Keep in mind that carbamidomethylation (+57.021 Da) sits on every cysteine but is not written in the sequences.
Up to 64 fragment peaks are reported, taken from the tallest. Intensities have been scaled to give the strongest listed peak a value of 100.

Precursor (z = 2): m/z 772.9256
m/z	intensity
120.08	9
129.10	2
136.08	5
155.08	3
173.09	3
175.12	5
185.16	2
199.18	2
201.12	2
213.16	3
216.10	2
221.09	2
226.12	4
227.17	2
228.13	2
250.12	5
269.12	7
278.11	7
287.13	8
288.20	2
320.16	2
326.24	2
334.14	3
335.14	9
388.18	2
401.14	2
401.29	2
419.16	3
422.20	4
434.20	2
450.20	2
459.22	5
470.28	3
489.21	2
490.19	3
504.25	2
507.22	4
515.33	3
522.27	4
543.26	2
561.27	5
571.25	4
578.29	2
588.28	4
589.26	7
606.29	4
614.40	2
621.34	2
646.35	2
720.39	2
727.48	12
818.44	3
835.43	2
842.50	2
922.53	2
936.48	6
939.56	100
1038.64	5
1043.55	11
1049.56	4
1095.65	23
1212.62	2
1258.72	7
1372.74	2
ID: ATNYGVPDLVNLIR (0.99)
Mods: none
Formula: C69H113N19O21
Matched intensity: 75%
Bonds covered: 12 of 13
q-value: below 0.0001
Observed mass: 1543.837 Da
Residues the ladder does not order: A1-T2
Labelled peaks:
136.08: Imm-Y
155.08: b2-H2O
173.09: b2
175.12: y1
185.16: internal LV-CO
199.18: internal LI-CO
213.16: internal LV
216.10: internal TN
221.09: internal YG
227.17: internal LI
228.13: internal NL
250.12: internal NY-CO
269.12: b3-H2O
278.11: internal NY
287.13: b3
288.20: y2
320.16: internal YGV
335.14: internal NYG
401.29: y3
422.20: a4
434.20: internal NYGV
450.20: b4
470.28: y8^2
489.21: b5-H2O
490.19: b5-NH3
507.22: b5
515.33: y4
578.29: a6
588.28: b6-H2O
589.26: b6-NH3
606.29: b6
614.40: y5
727.48: y6
842.50: y7
922.53: y8-NH3
939.56: y8
1038.64: y9
1095.65: y10
1258.72: y11

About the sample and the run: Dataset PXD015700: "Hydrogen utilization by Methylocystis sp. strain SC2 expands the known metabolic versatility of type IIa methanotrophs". The sample is from Methylocystis hydrogenophila. Sample details: strain: SC2; material: cells. The proteins had been digested by trypsin. MS instrument: Q Exactive.